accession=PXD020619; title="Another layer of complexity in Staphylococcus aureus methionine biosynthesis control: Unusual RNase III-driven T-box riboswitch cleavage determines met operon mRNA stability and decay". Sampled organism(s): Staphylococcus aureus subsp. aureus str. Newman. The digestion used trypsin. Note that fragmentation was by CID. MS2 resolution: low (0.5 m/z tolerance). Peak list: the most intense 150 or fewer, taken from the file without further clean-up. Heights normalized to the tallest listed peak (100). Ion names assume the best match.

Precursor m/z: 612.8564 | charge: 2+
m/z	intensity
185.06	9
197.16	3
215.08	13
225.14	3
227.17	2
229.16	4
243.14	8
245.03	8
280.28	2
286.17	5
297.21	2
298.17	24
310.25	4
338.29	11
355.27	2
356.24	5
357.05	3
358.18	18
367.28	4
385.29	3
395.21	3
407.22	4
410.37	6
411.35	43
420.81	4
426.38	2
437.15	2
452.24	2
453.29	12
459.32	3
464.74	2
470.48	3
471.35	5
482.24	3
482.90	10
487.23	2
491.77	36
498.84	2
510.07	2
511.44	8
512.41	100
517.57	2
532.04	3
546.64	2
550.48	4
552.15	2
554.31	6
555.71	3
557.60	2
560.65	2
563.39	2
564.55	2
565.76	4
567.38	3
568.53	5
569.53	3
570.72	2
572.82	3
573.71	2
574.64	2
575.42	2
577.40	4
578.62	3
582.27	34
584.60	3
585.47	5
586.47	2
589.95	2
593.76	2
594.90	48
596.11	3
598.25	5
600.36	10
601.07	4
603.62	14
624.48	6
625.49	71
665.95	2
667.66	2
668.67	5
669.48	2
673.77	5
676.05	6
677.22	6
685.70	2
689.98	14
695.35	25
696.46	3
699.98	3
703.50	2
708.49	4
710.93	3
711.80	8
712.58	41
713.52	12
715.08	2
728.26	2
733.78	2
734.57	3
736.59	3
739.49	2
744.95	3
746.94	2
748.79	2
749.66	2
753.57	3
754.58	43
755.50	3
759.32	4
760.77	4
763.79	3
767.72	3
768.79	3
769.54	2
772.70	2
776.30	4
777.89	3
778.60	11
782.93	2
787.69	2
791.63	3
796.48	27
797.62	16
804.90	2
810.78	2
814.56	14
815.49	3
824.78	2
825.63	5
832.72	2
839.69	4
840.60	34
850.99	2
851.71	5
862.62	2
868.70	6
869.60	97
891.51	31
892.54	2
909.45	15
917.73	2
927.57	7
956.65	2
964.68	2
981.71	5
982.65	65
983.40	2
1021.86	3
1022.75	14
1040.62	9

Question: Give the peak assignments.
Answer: 512.41 [y4], 869.60 [y7], 625.49 [y5], 982.65 [y8], 754.58 [y6], 411.35 [y3], 491.77 [y8²⁺], 582.27 [b5-H2O], 796.48 [b7-H2O], 695.35 [b6-H2O], 298.17 [y2], 797.62 [b7-H2O isotope], 814.56 [b7], 215.08 [a2], 453.29 [b4-H2O], 338.29 [b3-H2O], 482.90 [y8-H2O²⁺], 600.36 [b5], 1040.62 [b9], 185.06 [y1], 243.14 [b2], 927.57 [b8], 471.35 [b4], 356.24 [b3], 815.49 [b7 isotope], 225.14 [b2-H2O], 696.46 [b6-H2O isotope], 755.50 [y6 isotope], 964.68 [y8-H2O]

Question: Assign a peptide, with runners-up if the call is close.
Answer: EIIDELTLLR(+10.01)
Probability: 0.99

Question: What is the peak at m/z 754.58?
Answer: m/z 754.58 corresponds to y6, i.e. the last 6 residues (ELTLLR), charge 1+.

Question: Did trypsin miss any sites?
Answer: Missed cleavages: none.

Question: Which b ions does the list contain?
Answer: b2, b3, b4, b5, b7, b8 and b9.

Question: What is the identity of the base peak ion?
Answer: Ion: y4. m/z: 512.41. Corresponds to the last 4 residues (TLLR), charge 1+.